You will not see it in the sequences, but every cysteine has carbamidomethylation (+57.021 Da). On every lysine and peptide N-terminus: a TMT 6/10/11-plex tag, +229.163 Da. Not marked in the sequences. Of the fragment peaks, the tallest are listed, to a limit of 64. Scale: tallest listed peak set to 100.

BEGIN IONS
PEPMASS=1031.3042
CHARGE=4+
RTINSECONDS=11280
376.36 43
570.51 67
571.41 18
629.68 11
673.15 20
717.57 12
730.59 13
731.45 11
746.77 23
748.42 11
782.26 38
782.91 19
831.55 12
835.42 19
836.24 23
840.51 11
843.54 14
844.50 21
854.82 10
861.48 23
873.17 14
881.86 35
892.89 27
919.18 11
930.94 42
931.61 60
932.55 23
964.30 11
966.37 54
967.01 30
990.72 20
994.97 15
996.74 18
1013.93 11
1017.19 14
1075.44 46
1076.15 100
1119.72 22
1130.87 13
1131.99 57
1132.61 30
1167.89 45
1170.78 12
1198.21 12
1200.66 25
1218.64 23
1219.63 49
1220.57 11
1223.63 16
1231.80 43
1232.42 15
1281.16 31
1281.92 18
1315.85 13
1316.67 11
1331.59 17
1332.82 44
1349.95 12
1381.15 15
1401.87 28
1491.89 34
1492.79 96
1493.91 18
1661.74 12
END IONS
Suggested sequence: GIGTVTFEQSIEAVQAISMFNGQLLFDRPMHVK
Chance of being right: 90%
Modifications: only the fixed ones; Calculated mass: 4121.1848 Da; Share of listed intensity explained: 23%; Cleavages seen: 11 of 32; Protein match: Heterogeneous nuclear ribonucleoprotein M (HNRNPM, P52272); Residues: 245-277; Species: Homo sapiens; Order taken from the database: G1-I11, Q15-A16, S18-M19, F20-N21, G22-D27, P29-V32
Assignments:
376.36	y1
835.42	y12 2+
840.51	y5
930.94	b16 2+
966.37	y14 2+
996.74	y6
1075.44	y16 2+
1131.99	y17 2+
1281.16	y20 2+
1381.15	y22 2+
1491.89	b12
1661.74	b14

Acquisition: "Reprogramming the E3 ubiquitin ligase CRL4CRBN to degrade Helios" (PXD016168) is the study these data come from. In terms of species, the sample is from Homo sapiens. Conditions of this sample: run type: fraction series; strain: Jurkat; material: cells; health: T-cell acute lymphoblastic leukemia cell line; time: 4 hours; tmt channels: vehicle (DMSO) x3, ALV1 1 µM, ALV2 1 µM; fraction: 21. Enzymatic digestion was performed using trypsin. Setup: Orbitrap Fusion Lumos, CID. Low-resolution MS/MS; allow 0.5 m/z on fragment masses.